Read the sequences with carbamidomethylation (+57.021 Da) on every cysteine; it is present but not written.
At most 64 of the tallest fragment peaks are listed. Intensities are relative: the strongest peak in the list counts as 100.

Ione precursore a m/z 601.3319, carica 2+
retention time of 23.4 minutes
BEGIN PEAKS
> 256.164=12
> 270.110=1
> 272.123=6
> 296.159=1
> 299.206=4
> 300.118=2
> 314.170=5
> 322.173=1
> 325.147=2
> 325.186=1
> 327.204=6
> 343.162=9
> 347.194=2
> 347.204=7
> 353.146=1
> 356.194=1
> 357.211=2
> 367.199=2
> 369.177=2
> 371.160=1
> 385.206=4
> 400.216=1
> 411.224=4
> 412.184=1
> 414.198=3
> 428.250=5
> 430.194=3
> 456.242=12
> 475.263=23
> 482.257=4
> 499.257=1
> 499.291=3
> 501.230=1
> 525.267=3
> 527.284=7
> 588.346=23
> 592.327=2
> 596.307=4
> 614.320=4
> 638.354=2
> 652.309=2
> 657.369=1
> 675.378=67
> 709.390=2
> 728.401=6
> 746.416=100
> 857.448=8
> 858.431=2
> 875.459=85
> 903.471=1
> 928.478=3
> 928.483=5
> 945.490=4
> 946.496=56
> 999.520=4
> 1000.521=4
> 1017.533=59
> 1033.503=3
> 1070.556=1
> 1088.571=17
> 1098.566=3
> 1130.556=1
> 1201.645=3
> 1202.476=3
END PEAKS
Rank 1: LAAAEASIQTAR
ID confidence: 0.99
Molecular formula: C50H88N16O18; Explained intensity: 88%; Bonds covered: 9 of 11; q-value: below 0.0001; Source protein: ATP synthase subunit b (atpF, A0A0H3C3F7); Location: 129-140
Interpreted peaks: 347.204 y3 +TAR | 475.263 y4 +Q | 588.346 y5 +I | 675.378 y6 +S | 746.416 y7 +A | 875.459 y8 +E | 946.496 y9 +A | 1017.533 y10 +A | 1088.571 y11 +A | 256.164 b3 +LAA | 327.204 b4 +A | 456.242 b5 +E | 527.284 b6 +A | 614.320 b7 +S | 657.369 y6-H2O | 728.401 y7-H2O | 857.448 y8-H2O | 858.431 y8-NH3 | 928.483 y9-H2O | 999.520 y10-H2O | 1070.556 y11-H2O | 596.307 b7-H2O | 709.390 b8-H2O | 299.206 a4 | 428.250 a5 | 499.291 a6 | 592.327 parent-H2O^2+ | 272.123 internal AAE | 343.162 internal AAAE | 400.216 internal ASIQ | 1000.521 y10-H2O M+1

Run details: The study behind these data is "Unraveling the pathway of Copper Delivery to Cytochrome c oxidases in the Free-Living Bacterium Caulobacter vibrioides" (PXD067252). The sample was sourced from Caulobacter vibrioides NA1000. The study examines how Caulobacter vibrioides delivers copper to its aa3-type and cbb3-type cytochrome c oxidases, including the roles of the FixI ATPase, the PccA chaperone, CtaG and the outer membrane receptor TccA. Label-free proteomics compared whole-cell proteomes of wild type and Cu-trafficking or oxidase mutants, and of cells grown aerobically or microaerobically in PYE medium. Experimental condition: strain: NA1000; material: whole cells. Digestion protease: trypsin. Measured on timsTOF Pro.